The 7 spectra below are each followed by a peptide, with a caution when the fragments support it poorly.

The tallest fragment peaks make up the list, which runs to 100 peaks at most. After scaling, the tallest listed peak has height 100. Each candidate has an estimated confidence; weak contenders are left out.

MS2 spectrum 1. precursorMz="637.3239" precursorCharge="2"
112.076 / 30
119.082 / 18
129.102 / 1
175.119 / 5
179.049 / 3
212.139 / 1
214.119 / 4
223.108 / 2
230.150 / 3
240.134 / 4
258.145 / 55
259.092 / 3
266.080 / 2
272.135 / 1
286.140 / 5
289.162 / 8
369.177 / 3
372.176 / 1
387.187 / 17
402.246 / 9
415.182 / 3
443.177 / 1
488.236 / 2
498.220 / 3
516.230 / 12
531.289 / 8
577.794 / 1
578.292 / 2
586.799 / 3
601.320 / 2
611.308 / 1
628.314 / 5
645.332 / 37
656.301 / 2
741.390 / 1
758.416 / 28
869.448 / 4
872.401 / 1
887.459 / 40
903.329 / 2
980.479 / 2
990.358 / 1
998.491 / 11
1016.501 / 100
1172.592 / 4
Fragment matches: {"175.119": "y1", "289.162": "y2", "402.246": "y3", "531.289": "y4", "645.332": "y5", "758.416": "y6", "887.459": "y7", "1016.501": "y8", "1172.592": "y9", "586.799": "y9^2", "258.145": "b2", "387.187": "b3", "516.230": "b4", "872.401": "b7", "272.135": "y2-NH3", "741.390": "y6-NH3", "869.448": "y7-H2O", "998.491": "y8-H2O", "577.794": "y9-H2O^2", "578.292": "y9-NH3^2", "240.134": "b2-H2O", "369.177": "b3-H2O", "498.220": "b4-H2O", "611.308": "b5-H2O", "230.150": "a2", "488.236": "a4", "628.314": "p-H2O^2", "259.092": "internal EE", "286.140": "internal K[+27.9949]E", "372.176": "internal EEI", "415.182": "internal K[+27.9949]EE"}
Leading candidate: TK[+27.9949]EEINELNR (prob. 0.90)
Calculated mass: 1272.6310 Da
Explained intensity: 85%
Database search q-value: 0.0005
Observed mass: 1272.633 Da

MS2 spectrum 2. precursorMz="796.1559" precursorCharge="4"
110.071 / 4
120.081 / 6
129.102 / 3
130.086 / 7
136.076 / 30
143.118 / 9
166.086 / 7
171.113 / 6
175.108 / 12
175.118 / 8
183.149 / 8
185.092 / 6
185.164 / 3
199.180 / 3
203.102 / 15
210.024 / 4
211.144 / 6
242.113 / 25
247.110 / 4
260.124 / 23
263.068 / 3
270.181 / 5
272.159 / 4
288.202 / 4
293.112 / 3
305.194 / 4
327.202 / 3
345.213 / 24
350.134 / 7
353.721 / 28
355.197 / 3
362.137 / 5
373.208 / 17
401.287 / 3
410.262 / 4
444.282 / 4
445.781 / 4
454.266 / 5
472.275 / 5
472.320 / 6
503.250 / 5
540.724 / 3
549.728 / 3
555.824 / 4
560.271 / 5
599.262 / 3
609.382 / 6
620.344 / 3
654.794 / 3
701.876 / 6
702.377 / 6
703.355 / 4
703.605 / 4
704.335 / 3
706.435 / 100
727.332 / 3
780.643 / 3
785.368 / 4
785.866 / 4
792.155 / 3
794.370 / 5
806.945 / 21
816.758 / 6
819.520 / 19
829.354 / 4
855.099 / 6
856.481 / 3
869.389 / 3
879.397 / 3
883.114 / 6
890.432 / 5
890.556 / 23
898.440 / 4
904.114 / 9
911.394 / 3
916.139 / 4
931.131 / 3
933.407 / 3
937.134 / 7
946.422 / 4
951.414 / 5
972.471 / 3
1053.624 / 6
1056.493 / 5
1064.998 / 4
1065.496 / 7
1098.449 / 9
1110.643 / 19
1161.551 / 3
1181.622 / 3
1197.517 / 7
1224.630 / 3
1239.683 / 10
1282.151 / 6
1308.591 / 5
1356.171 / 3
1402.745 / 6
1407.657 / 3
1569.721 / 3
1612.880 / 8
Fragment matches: {"175.118": "y1", "288.202": "y2", "401.287": "y3", "472.320": "y4", "609.382": "y5", "305.194": "y5^2", "706.435": "y6", "353.721": "y6^2", "819.520": "y7", "410.262": "y7^2", "890.556": "y8", "445.781": "y8^2", "1053.624": "y9", "1110.643": "y10", "555.824": "y10^2", "1239.683": "y11", "620.344": "y11^2", "1402.745": "y12", "701.876": "y12^2", "1612.880": "y14", "806.945": "y14^2", "856.481": "y15^2", "1224.630": "y23^2", "816.758": "y23^3", "1282.151": "y24^2", "855.099": "y24^3", "937.134": "y26^3", "203.102": "b2", "260.124": "b3", "373.208": "b4", "472.275": "b5", "1569.721": "b16", "785.368": "b16^2", "890.432": "b18^2", "1064.998": "b21^2", "185.092": "b2-H2O", "242.113": "b3-H2O", "355.197": "b4-H2O", "454.266": "b5-H2O", "175.108": "a2", "345.213": "a4", "444.282": "a5", "143.118": "internal GI-CO", "171.113": "internal GI", "183.149": "internal PI-CO", "211.144": "internal PI", "247.110": "internal VM[+15.9949]", "263.068": "internal M[+15.9949]D", "270.181": "internal GIV", "272.159": "internal TGI", "293.112": "internal YE", "350.134": "internal YEG", "362.137": "internal VM[+15.9949]D", "503.250": "internal PIYE", "560.271": "internal PIYEG", "110.071": "Imm-H", "136.076": "Imm-Y", "702.377": "y12^2+i", "785.866": "b16^2+i", "1065.496": "b21^2+i"}
Leading candidate: TTGIVM[+15.9949]DSGD[-18.0106]GVTHTVPIYEGYALPHAILR (prob. 0.30); alternatively TTGIVM[+15.9949]DSGDGVT[-18.0106]HTVPIYEGYALPHAILR (prob. 0.20); alternatively TTGIVM[+15.9949]DSGDGVTHT[-18.0106]VPIYEGYALPHAILR (prob. 0.20); alternatively TTGIVM[+15.9949]DS[-18.0106]GDGVTHTVPIYEGYALPHAILR (prob. 0.10)
Observed mass: 3180.594 Da

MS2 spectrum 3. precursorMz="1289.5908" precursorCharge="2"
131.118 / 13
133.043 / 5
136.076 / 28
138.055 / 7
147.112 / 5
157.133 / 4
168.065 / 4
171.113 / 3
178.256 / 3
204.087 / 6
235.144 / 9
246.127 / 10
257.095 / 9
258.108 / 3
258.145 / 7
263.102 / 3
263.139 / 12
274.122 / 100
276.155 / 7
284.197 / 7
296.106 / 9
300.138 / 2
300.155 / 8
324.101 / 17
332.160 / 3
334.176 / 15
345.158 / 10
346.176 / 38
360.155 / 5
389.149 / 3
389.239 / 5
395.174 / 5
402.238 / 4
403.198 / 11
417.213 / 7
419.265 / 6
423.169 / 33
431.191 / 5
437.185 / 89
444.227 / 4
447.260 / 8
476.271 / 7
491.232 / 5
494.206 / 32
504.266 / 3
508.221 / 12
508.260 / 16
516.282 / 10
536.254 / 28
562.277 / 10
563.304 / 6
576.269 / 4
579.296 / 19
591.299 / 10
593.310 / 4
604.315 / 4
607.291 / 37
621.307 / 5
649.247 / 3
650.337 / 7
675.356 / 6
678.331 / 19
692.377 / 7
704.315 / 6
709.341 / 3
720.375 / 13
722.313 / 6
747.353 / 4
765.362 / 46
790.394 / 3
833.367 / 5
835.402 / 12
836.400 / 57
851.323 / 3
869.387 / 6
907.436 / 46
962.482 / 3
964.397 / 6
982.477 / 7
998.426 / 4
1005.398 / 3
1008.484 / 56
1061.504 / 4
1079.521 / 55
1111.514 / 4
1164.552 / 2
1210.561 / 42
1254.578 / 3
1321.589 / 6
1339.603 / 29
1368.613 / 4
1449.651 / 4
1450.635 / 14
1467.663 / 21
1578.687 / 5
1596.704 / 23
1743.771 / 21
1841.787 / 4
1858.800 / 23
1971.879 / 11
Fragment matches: {"147.112": "y1", "276.155": "y2", "389.239": "y3", "476.271": "y4", "563.304": "y5", "678.331": "y6", "765.362": "y7", "836.400": "y8", "907.436": "y9", "1008.484": "y10", "1079.521": "y11", "1210.561": "y12", "1339.603": "y13", "1467.663": "y14", "1596.704": "y15", "1743.771": "y16", "1858.800": "y17", "1971.879": "y18", "274.122": "b2", "437.185": "b3", "536.254": "b4", "607.291": "b5", "720.375": "b6", "835.402": "b7", "982.477": "b8", "1111.514": "b9", "1368.613": "b11", "258.145": "y2-H2O", "747.353": "y7-H2O", "1061.504": "y11-H2O", "1321.589": "y13-H2O", "1449.651": "y14-H2O", "1450.635": "y14-NH3", "1578.687": "y15-H2O", "1841.787": "y17-NH3", "246.127": "a2", "508.260": "a4", "579.296": "a5", "692.377": "a6", "171.113": "internal VA", "235.144": "internal YV-CO", "258.108": "internal EQ", "263.102": "internal DF", "263.139": "internal YV", "284.197": "internal VAL", "296.106": "internal C[+57.0215]Y-CO", "300.155": "internal ALD", "324.101": "internal C[+57.0215]Y", "334.176": "internal YVA", "389.149": "internal QEM", "423.169": "internal C[+57.0215]YV", "447.260": "internal YVAL", "494.206": "internal C[+57.0215]YVA", "133.043": "Imm-C(cam)", "136.076": "Imm-Y"}
Leading candidate: LC[+57.0215]YVALDFEQEMATAASS[+27.9949]SSLEK (prob. 0.35); alternatively LC[+57.0215]YVALDFEQEMATAASSS[+27.9949]SLEK (prob. 0.30); alternatively LC[+57.0215]YVALDFEQEMATAASSSS[+27.9949]LEK (prob. 0.15); alternatively LC[+57.0215]YVALDFEQEMATAAS[+27.9949]SSSLEK (prob. 0.10)
Observed mass: 2577.167 Da

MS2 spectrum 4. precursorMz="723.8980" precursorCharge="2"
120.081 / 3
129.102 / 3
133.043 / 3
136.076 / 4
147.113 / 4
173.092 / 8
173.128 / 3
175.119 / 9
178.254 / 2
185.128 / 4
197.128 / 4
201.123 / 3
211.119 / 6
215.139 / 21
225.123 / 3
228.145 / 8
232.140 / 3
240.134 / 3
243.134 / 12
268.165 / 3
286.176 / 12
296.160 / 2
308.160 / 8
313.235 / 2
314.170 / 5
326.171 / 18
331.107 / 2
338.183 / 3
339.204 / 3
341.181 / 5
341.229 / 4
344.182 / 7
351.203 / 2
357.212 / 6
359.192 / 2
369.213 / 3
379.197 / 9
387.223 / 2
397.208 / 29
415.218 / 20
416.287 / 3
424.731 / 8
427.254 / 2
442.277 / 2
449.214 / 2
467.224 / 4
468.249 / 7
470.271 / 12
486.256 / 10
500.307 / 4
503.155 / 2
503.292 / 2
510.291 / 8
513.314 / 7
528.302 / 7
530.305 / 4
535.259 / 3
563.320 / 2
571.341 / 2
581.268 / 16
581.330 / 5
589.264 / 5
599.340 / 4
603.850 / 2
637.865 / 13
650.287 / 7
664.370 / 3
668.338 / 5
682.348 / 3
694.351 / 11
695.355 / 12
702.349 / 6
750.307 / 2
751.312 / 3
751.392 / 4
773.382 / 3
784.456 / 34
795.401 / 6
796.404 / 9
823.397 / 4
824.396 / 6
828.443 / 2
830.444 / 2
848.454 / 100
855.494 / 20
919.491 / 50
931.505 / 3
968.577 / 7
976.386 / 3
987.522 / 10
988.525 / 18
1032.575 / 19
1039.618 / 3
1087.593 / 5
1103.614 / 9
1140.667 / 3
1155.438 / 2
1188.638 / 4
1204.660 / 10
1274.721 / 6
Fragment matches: {"147.113": "y1", "416.287": "y3", "563.320": "y4", "664.370": "y5", "848.454": "y7", "424.731": "y7^2", "919.491": "y8", "1032.575": "y9", "1103.614": "y10", "1204.660": "y11", "243.134": "b2", "344.182": "b3", "415.218": "b4", "528.302": "b5", "599.340": "b6", "129.102": "y1-H2O", "784.456": "y7-CH4SO", "830.444": "y7-H2O", "855.494": "y8-CH4SO", "968.577": "y9-CH4SO", "1039.618": "y10-CH4SO", "1140.667": "y11-CH4SO", "225.123": "b2-H2O", "326.171": "b3-H2O", "397.208": "b4-H2O", "510.291": "b5-H2O", "581.330": "b6-H2O", "215.139": "a2", "387.223": "a4", "500.307": "a5", "571.341": "a6", "173.092": "internal TA", "185.128": "internal AL", "268.165": "internal ITA-H2O", "286.176": "internal ITA", "357.212": "internal TALA", "369.213": "internal LAPS", "589.264": "internal PSTM[+15.9949]K[+27.9949]", "702.349": "internal PSTM[+15.9949]K[+27.9949]I"}
Leading candidate: EITALAPSTM[+15.9949]K[+27.9949]IK (prob. 0.90)
Calculated mass: 1445.7800 Da
Explained intensity: 60%
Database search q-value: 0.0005
Observed mass: 1445.781 Da

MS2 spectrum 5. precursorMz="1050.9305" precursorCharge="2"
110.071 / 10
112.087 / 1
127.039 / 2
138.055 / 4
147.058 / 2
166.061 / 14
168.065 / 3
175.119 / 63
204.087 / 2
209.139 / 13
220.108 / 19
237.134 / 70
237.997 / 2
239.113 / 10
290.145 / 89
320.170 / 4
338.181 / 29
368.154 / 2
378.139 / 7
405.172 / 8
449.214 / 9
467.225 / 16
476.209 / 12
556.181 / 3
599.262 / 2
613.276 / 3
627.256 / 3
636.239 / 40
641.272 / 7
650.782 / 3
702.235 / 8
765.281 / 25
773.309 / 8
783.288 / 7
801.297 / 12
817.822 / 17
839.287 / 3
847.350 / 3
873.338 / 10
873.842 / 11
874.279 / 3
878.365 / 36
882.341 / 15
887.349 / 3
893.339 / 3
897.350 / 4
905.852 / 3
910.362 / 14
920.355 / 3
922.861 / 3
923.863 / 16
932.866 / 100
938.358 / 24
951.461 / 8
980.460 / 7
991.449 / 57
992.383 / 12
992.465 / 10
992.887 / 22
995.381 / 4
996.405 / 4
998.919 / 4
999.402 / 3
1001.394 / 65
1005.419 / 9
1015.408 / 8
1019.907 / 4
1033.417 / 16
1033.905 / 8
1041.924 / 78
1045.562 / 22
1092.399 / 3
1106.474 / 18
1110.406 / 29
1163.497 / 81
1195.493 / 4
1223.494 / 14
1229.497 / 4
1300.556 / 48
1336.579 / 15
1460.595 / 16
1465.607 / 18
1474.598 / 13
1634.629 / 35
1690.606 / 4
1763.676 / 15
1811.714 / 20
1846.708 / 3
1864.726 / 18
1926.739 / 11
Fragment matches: {"175.119": "y1", "290.145": "y2", "405.172": "y3", "476.209": "y4", "636.239": "y5", "765.281": "y6", "878.365": "y7", "991.449": "y8", "1106.474": "y9", "1163.497": "y10", "1300.556": "y11", "650.782": "y11^2", "1460.595": "y12", "1634.629": "y13", "817.822": "y13^2", "1763.676": "y14", "882.341": "y14^2", "1864.726": "y15", "932.866": "y15^2", "1001.394": "y16^2", "237.134": "b2", "338.181": "b3", "467.225": "b4", "641.272": "b5", "801.297": "b6", "938.358": "b7", "995.381": "b8", "1110.406": "b9", "1223.494": "b10", "1336.579": "b11", "1465.607": "b12", "1811.714": "b15", "1926.739": "b16", "873.338": "y14-H2O^2", "1846.708": "y15-H2O", "923.863": "y15-H2O^2", "992.383": "y16-H2O^2", "992.887": "y16-NH3^2", "320.170": "b3-H2O", "449.214": "b4-H2O", "783.288": "b6-H2O", "920.355": "b7-H2O", "1092.399": "b9-H2O", "897.350": "b15-H2O^2", "209.139": "a2", "613.276": "a5", "773.309": "a6", "910.362": "a7", "1195.493": "a10", "1041.924": "p-H2O^2", "239.113": "internal HT", "368.154": "internal HTE", "110.071": "Imm-H", "112.087": "Imm-R-NH3", "873.842": "y14-H2O^2+i"}
Leading candidate: VHTEC[+71.0371]C[+57.0215]HGDLLEC[+57.0215]ADDR (prob. 0.90)
Calculated mass: 2099.8459 Da
Explained intensity: 86%
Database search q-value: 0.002
Observed mass: 2099.846 Da

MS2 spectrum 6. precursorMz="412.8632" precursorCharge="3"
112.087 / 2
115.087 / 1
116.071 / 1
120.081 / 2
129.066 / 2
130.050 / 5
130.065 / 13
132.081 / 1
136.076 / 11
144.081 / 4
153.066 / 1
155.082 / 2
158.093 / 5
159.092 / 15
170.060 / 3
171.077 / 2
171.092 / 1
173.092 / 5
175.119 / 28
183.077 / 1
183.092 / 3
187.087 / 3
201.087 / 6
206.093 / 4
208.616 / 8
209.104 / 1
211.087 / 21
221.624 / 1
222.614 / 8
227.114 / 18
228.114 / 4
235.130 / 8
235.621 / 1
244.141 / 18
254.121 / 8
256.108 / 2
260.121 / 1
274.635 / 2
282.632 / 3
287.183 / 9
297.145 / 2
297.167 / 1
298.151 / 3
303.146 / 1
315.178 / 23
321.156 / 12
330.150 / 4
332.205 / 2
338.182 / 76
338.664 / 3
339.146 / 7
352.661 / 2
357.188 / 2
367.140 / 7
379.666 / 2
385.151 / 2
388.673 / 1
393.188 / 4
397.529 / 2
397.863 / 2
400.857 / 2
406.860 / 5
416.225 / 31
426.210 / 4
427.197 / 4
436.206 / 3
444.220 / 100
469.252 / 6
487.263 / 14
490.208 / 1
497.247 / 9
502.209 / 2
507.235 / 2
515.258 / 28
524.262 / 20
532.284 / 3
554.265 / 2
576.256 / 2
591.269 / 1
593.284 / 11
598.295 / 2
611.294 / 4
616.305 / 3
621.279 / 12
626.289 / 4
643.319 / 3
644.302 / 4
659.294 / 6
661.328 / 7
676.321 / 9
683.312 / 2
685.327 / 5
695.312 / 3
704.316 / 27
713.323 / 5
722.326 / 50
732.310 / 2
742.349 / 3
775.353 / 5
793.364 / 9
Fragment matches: {"175.119": "y1", "338.182": "y2", "524.262": "y3", "593.284": "y4", "297.145": "y4^2", "722.326": "y5", "793.364": "y6", "244.141": "b2", "315.178": "b3", "158.093": "b3^2", "444.220": "b4", "222.614": "b4^2", "515.258": "b5", "644.302": "b6", "713.323": "b7", "321.156": "y2-NH3", "507.235": "y3-NH3", "254.121": "y3-NH3^2", "576.256": "y4-NH3", "704.316": "y5-H2O", "352.661": "y5-H2O^2", "775.353": "y6-H2O", "388.673": "y6-NH3^2", "227.114": "b2-NH3", "297.167": "b3-H2O", "298.151": "b3-NH3", "426.210": "b4-H2O", "427.197": "b4-NH3", "497.247": "b5-H2O", "626.289": "b6-H2O", "695.312": "b7-H2O", "287.183": "a3", "416.225": "a4", "487.263": "a5", "616.305": "a6", "685.327": "a7", "406.860": "p-H2O^3", "173.092": "internal AE-CO", "183.077": "internal AE-H2O", "201.087": "internal AE", "228.114": "internal S[-18.0106]W-CO", "256.108": "internal S[-18.0106]W", "357.188": "internal RAE", "367.140": "internal ES[-18.0106]W-H2O", "385.151": "internal ES[-18.0106]W", "112.087": "Imm-R-NH3", "136.076": "Imm-Y", "159.092": "Imm-W"}
Leading candidate: SRAEAES[-18.0106]WYR (prob. 0.85)
Calculated mass: 1235.5683 Da
Explained intensity: 76%
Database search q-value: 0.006
Observed mass: 1235.568 Da

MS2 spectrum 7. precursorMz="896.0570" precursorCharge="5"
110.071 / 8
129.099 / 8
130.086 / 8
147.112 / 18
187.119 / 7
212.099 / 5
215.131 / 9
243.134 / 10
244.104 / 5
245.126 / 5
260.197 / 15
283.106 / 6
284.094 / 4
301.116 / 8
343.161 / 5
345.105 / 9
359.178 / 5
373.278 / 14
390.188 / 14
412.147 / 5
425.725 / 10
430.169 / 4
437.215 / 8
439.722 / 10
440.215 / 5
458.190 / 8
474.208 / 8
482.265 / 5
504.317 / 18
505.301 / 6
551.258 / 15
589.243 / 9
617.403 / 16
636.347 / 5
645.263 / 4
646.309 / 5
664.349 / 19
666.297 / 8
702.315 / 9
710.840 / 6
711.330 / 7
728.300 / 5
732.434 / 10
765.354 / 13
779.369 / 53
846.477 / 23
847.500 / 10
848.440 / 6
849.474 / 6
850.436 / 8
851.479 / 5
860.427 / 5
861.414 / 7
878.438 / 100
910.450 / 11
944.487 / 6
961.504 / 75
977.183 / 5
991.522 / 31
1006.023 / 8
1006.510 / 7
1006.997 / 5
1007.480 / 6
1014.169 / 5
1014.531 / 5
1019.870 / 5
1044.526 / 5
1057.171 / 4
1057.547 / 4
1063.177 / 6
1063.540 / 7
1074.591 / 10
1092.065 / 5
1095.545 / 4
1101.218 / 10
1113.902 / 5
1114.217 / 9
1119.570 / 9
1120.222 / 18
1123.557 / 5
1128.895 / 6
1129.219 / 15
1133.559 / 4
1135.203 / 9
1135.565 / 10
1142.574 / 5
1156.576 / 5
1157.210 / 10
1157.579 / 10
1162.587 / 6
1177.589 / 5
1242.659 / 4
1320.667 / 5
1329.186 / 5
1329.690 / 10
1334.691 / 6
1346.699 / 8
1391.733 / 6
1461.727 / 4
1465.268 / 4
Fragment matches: {"147.112": "y1", "260.197": "y2", "373.278": "y3", "504.317": "y4", "617.403": "y5", "732.434": "y6", "846.477": "y7", "961.504": "y8", "1074.591": "y9", "1346.699": "y12", "1461.727": "y13", "910.450": "y16^2", "1334.691": "y24^2", "1119.570": "y30^3", "1162.587": "y31^3", "437.215": "b4", "551.258": "b5", "779.369": "b7", "390.188": "b7^2", "878.438": "b8", "439.722": "b8^2", "991.522": "b9", "1177.589": "b11", "710.840": "b13^2", "1329.186": "b24^2", "1101.218": "b30^3", "130.086": "y1-NH3", "860.427": "b8-H2O", "861.414": "b8-NH3", "1320.667": "b24-NH3^2", "243.134": "internal LE", "283.106": "internal EGN-H2O", "301.116": "internal EGN", "343.161": "internal NID", "345.105": "internal DND", "458.190": "internal LDND", "645.263": "internal PNFN[+0.9840]GN", "110.071": "Imm-H", "1329.690": "b24^2+i"}
Leading candidate: LGEHNIDVLEGNEQFINAAKIITHPNFN[+0.9840]GNTLDNDIMLIK (prob. 0.95)
Calculated mass: 4475.2431 Da
Explained intensity: 59%
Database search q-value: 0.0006
Observed mass: 4475.249 Da

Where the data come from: Sample: Homo sapiens. The proteins underwent trypsin digestion. The experiment used Orbitrap Fusion Lumos as its mass spectrometer.